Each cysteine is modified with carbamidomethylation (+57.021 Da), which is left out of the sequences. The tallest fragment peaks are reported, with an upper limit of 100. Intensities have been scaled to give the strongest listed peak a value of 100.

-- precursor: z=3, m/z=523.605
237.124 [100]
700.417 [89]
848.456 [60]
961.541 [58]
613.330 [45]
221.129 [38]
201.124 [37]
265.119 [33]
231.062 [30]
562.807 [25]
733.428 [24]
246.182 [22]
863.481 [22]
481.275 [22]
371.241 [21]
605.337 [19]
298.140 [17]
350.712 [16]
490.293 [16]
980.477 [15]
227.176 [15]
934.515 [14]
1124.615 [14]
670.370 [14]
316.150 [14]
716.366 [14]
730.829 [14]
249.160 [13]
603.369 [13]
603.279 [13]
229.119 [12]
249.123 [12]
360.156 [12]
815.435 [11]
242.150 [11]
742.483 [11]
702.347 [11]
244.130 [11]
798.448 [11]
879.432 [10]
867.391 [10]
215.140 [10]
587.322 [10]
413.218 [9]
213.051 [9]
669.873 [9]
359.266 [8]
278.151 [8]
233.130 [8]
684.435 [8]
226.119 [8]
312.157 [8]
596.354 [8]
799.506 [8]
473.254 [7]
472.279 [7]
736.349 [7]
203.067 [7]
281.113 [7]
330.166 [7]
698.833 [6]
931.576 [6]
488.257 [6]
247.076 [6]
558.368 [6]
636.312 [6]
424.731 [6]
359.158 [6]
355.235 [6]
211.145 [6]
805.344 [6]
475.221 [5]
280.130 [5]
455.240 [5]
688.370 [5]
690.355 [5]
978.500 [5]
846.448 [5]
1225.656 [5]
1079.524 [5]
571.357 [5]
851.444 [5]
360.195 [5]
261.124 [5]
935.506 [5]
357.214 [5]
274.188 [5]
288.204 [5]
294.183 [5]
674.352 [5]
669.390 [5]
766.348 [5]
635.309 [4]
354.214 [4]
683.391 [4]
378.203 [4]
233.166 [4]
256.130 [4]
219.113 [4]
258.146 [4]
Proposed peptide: DDLTYLDKDMLVK
Estimated confidence: 0.99
Mods: none | Elemental formula: C69H113N15O24S | Monoisotopic mass: 1567.7804 Da | Intensity explained: 33% | Bond coverage: 9 of 12 | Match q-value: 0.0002 | Neutral mass: 1567.793 Da | Order taken from the database: D9-M10, V12-K13
Peak labels: a2 at 203.067 | b2-H2O at 213.051 | b2 at 231.062 | y2 at 246.182 | int. DLT-H2O at 312.157 | a3 at 316.150 | int. DLT at 330.166 | int. LDK at 357.214 | int. DKD at 359.158 | y3 at 359.266 | int. LTY-H2O at 360.195 | int. LTY at 378.203 | y7^2+ at 424.731 | y8^2+ at 481.275 | int. KDML at 488.257 | y9^2+ at 562.807 | y5-H2O at 587.322 | y5 at 605.337 | y10^2+ at 613.330 | y11^2+ at 669.873 | y11^2+ 13C at 670.370 | y6 at 733.428 | y7 at 848.456 | y8 at 961.541 | y9 at 1124.615 | y10 at 1225.656

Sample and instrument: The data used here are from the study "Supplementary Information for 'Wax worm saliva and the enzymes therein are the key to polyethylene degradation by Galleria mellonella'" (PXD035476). Organism: Galleria mellonella. Conditions of this sample: material: saliva; time: larva; medium: beeswax. Cleavage enzyme: trypsin. The mass spectrometer was Q Exactive HF.